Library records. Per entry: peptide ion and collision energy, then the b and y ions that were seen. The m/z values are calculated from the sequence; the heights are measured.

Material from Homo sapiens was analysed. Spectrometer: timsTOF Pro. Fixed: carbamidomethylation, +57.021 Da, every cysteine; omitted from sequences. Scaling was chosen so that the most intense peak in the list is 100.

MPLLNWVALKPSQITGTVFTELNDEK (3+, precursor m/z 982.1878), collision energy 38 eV
739.913 100 "b13^2"
846.979 85 "b15^2"
875.490 73 "b16^2"
755.391 64 "b6"
796.455 62 "b14^2"
547.772 60 "y9^2"
1046.052 58 "y19^2"
1166.675 54 "b10"
1407.258 54 "y25^2"
1095.586 53 "y20^2"
598.296 52 "y10^2"
342.185 52 "b3"
797.902 48 "y14^2"
953.991 46 "y17^2"
854.459 45 "b7"
505.225 43 "y4"
1038.580 41 "b9"
675.884 40 "b12^2"
889.944 39 "y16^2"
1049.082 39 "b19^2"
276.155 36 "y2"
391.182 35 "y3"
925.496 35 "b8"
1353.653 35 "y12"
975.548 35 "b18^2"
1252.606 33 "y11"
848.400 33 "y7"
618.309 32 "y5"
1188.626 32 "y21^2"
1350.760 32 "b12"
1094.536 32 "y9"
569.312 30 "b5"
926.013 29 "b17^2"
1302.189 29 "y23^2"
995.468 29 "y8"
1010.534 29 "y18^2"
1245.647 28 "y22^2"
455.269 27 "b4"
747.352 26 "y6"
632.368 23 "b11^2"
1195.584 14 "y10"

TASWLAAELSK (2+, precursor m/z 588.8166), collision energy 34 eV
618.346 100 "y6"
260.124 67 "b3"
547.309 61 "y5"
731.430 53 "y7"
476.271 50 "y4"
917.509 50 "y8"
234.145 48 "y2"
830.404 47 "b8"
446.203 42 "b4"
347.229 33 "y3"
1004.541 25 "y9"

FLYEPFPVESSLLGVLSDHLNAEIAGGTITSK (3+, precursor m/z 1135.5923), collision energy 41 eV
261.160 100 "b2"
553.266 97 "b4"
797.387 86 "b6"
913.486 63 "y18^2"
424.223 60 "b3"
993.508 50 "b8"
1479.250 49 "b28^2"
1426.756 41 "y28^2"
807.410 38 "y16^2"
1122.583 25 "b20^2"
650.318 24 "b5"
734.404 17 "y8"

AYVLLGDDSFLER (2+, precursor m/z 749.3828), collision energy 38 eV
938.421 100 "y8"
1051.505 80 "y9"
235.108 74 "b2"
560.344 72 "b5"
651.346 64 "y5"
334.176 51 "b3"
447.260 45 "b4"
881.400 14 "y7"
1164.589 6 "y10"

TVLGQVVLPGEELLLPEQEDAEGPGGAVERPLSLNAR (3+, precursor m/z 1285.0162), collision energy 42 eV
463.780 100 "y8^2"
1146.564 78 "y22^2"
747.413 76 "y15^2"
697.424 73 "b7"
598.356 70 "b6"
810.508 56 "b8"
499.287 37 "b5"

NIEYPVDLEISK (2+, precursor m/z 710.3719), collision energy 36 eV
900.504 100 "y8"
520.240 68 "b4"
803.451 65 "y7"
589.356 65 "y5"
704.383 60 "y6"
1073.515 48 "b9"
1063.567 47 "y9"
357.177 38 "b3"
228.134 35 "b2"
1192.610 33 "y10"
944.472 33 "b8"
1305.694 32 "y11"

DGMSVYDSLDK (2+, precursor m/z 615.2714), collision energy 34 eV
740.346 100 "y6"
926.447 76 "y8"
304.096 69 "b3"
839.415 54 "y7"
262.140 49 "y2"
462.256 47 "y4"
577.283 27 "y5"

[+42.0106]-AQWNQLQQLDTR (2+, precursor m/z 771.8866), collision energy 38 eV
276.167 100 "y2"
632.336 80 "y5"
760.395 66 "y6"
391.194 55 "y3"
242.114 52 "b2"
542.236 52 "b4"
670.294 48 "b5"
873.479 42 "y7"
428.193 40 "b3"
504.278 37 "y4"
1115.580 34 "y9"
1001.537 25 "y8"
1152.580 25 "b9"
1301.660 15 "y10"
783.378 5 "b6"

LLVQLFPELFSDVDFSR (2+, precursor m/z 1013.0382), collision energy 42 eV
714.455 100 "b6"
409.219 96 "y3"
567.386 95 "b5"
623.315 80 "y5"
326.244 79 "b3"
454.302 75 "b4"
825.374 74 "y7"
524.246 66 "y4"
811.508 63 "b7"
1311.622 58 "y11"
1458.690 52 "y12"
1053.634 13 "b9"
972.442 9 "y8"